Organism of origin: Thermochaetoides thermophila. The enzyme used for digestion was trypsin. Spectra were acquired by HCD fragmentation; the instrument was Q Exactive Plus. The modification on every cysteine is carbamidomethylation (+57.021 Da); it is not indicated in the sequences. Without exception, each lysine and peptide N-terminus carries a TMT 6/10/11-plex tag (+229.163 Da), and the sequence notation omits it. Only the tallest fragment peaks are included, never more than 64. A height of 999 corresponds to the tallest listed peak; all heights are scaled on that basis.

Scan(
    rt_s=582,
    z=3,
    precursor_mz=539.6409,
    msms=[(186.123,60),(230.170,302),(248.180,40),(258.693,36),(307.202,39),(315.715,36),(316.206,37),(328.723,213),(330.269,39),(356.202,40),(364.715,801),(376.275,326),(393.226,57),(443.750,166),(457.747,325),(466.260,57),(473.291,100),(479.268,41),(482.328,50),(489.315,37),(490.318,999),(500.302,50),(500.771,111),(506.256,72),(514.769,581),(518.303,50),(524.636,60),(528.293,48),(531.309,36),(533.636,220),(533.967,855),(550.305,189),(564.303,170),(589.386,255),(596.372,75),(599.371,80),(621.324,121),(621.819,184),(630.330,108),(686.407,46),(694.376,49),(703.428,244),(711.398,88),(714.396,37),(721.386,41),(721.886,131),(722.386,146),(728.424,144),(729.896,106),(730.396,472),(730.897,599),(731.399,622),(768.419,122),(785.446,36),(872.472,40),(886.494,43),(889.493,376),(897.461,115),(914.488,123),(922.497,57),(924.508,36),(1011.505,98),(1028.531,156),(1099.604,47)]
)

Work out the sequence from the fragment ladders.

The precursor is at m/z 539.6409, its charge is 3+, and its neutral mass is 1615.901 Da.

y series, read from the C-terminus, starting from water plus a proton (19.018):
y1 376.275: +357.257 = K(+229.16)
y2 490.318: +114.043 = N
y3 589.386: +99.068 = V
y4 703.428: +114.042 = N
y ion 889.493: +186.065 = maybe W, or A + D, or E + G; order not shown
Interval from the last y ion to the full peptide (MH+): 727.42 = residues not identified by this step

b series, read from the N-terminus, beginning at a proton (1.007):
b ion 728.424: +727.417 = residues not identified by this step
b ion 785.446: +57.022 = G
b ion 914.488: +129.042 = E
b ion 1028.531: +114.043 = N
Remaining mass between the last b ion and MH+ - H2O: 570.37 = residues not identified by this step

Reading, N- to C-terminus: (727.417 Da)GENVNK (unresolved stretches are given as masses).

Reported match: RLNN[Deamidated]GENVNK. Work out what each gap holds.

727.417: [TMT6plex]-RLNN[Deamidated], 727.418 by calculation
The peptide's calculated mass is 1615.905 Da.

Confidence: 0.99
Assignments: 230.170 whole tag, 307.202 b3++, 356.202 b4-NH3++, 364.715 b4++, 376.275 y1, 393.226 b5++, 457.747 b6++, 473.291 y2-NH3, 482.328 b2-NH3, 490.318 y2, 506.256 b7-NH3++, 514.769 b7++, 533.636 p-H2O+++, 533.967 p-NH3+++, 564.303 b8++, 589.386 y3, 596.372 b3-NH3, 621.324 b9++, 686.407 y4-NH3, 703.428 y4, 711.398 b4-NH3, 728.424 b4, 768.419 b5-NH3, 785.446 b5, 872.472 y6-NH3, 886.494 a6, 889.493 y6, 897.461 b6-NH3, 914.488 b6, 1011.505 b7-NH3, 1028.531 b7